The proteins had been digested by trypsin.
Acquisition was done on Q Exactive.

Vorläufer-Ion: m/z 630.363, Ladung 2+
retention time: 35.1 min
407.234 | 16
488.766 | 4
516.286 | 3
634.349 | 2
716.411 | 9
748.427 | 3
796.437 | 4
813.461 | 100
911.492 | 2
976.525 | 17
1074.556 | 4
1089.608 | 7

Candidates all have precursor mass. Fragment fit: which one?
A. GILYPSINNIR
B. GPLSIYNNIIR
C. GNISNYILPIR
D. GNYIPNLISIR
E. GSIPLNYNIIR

A fits best. Matched b and y ion counts: 7 for A, 0 for B, 0 for C, 0 for D and 0 for E.

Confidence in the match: 0.99
Fragment ions: y7++ = 407.234, y8++ = 488.766, y4 = 516.286, y6 = 716.411, y7-NH3 = 796.437, y7 = 813.461, y8 = 976.525, y9 = 1089.608